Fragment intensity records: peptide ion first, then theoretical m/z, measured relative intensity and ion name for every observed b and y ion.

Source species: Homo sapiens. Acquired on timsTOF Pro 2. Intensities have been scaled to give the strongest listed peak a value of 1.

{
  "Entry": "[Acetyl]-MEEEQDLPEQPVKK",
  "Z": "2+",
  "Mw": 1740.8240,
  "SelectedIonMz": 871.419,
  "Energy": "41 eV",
  "data": [[303.101,0.636,"b2"],[432.144,1.000,"b3"],[471.329,0.489,"y4"],[561.186,0.489,"b4"],[599.388,0.966,"y5"],[728.430,0.455,"y6"],[804.272,0.750,"b6"],[825.483,0.125,"y7"],[917.356,0.239,"b7"],[938.567,0.409,"y8"],[1053.594,0.136,"y9"],[1181.652,0.239,"y10"],[1310.695,0.114,"y11"]]
}

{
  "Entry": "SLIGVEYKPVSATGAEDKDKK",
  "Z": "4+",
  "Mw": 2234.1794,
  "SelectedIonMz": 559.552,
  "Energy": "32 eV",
  "data": [[275.208,0.309,"y2"],[371.229,0.691,"b4"],[518.330,0.309,"y4"],[633.357,1.000,"y5"],[673.352,0.603,"y13++"],[762.399,0.309,"y6"],[762.403,0.588,"b7"],[833.436,0.412,"y7"],[890.458,0.397,"y8"],[1149.575,0.162,"y11"],[1345.696,0.706,"y13"]]
}

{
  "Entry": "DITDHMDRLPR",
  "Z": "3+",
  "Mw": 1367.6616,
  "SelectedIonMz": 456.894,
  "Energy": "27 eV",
  "data": [[272.172,0.432,"y2"],[385.256,0.585,"y3"],[394.216,0.347,"y6++"],[462.745,0.771,"y7++"],[520.259,0.466,"y8++"],[541.357,0.263,"y4"],[570.783,1.000,"y9++"],[627.325,0.585,"y10++"],[656.384,0.441,"y5"]]
}

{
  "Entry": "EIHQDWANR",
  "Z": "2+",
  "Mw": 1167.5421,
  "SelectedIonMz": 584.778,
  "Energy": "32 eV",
  "data": [[360.199,0.219,"y3"],[380.193,0.208,"b3"],[546.278,0.865,"y4"],[661.305,1.000,"y5"],[789.364,0.469,"y6"],[926.423,0.469,"y7"]]
}

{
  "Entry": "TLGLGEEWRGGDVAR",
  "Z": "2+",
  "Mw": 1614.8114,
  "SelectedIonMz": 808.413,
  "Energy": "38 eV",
  "data": [[215.139,0.340,"b2"],[345.224,1.000,"y3"],[460.251,0.598,"y4"],[574.294,0.794,"y6"],[730.395,0.454,"y7"],[1174.560,0.217,"y10"],[1271.601,0.381,"b12"],[1370.670,0.443,"b13"]]
}

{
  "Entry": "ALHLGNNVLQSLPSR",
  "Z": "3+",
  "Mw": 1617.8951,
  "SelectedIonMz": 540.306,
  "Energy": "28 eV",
  "data": [[322.187,0.535,"b3"],[344.193,0.059,"y6++"],[359.204,0.693,"y3"],[360.693,0.426,"b7++"],[410.227,0.411,"b8++"],[435.271,0.134,"b4"],[472.288,0.109,"y4"],[492.293,0.139,"b5"],[559.320,1.000,"y5"],[574.315,0.183,"b11++"],[606.336,0.361,"b6"],[687.378,0.990,"y6"],[720.379,0.564,"b7"],[800.462,0.470,"y7"],[819.447,0.366,"b8"],[932.531,0.277,"b9"]]
}

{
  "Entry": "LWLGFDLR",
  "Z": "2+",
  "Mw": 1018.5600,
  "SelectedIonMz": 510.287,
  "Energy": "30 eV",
  "data": [[288.203,0.546,"y2"],[300.171,0.488,"b2"],[550.298,0.570,"y4"],[607.320,0.582,"y5"],[617.345,0.128,"b5"],[720.404,1.000,"y6"],[906.483,0.151,"y7"]]
}